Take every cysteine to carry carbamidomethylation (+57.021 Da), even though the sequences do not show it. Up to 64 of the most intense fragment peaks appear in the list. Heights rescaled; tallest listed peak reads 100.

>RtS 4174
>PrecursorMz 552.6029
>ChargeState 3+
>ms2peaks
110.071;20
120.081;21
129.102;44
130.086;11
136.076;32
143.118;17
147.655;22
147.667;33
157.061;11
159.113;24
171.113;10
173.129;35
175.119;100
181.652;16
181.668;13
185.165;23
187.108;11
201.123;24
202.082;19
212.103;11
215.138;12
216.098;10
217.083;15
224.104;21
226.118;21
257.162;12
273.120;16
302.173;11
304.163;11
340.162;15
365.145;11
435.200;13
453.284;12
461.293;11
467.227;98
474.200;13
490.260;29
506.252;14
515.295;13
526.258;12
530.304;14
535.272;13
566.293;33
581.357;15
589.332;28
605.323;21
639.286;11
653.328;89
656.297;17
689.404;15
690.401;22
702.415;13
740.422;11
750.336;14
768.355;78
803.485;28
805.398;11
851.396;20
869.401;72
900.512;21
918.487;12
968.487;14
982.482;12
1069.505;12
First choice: SNSQGLSLTDSVYER
Probability: 0.99
Competing matches: none found
Calculated monoisotopic mass: 1654.7798 Da; Precursor mass error: +4.2 ppm; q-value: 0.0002; Protein match: ATP-dependent Clp protease proteolytic subunit 1 (clpP1, P9WPC5); Location: 9-23; Species: Mycobacterium tuberculosis; Observed mass: 1654.787 Da; Order not fixed by the main ion series: S1-N2, S3-G5
Marked peaks: 136.076 is Imm-Y; 143.118 is GL-CO internal; 159.113 is SV-CO internal; 171.113 is GL internal; 173.129 is LS-CO internal; 175.119 is y1; 187.108 is SV internal; 201.123 is LS internal; 202.082 is b2; 215.138 is LT internal; 216.098 is SQ internal; 217.083 is TD internal; 273.120 is SQG internal; 302.173 is SLT internal; 304.163 is y2; 435.200 is y7++; 467.227 is y3; 474.200 is b5; 526.258 is y9-H2O++; 535.272 is y9++; 566.293 is y4; 653.328 is y5; 656.297 is b7-H2O; 750.336 is y6-H2O; 768.355 is y6; 851.396 is y7-H2O; 869.401 is y7; 982.482 is y8; 1069.505 is y9

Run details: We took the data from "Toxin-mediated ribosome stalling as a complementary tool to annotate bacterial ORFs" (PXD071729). Source organism: Mycobacterium tuberculosis H37Rv. The digesting enzyme was trypsin. Run on Orbitrap Eclipse.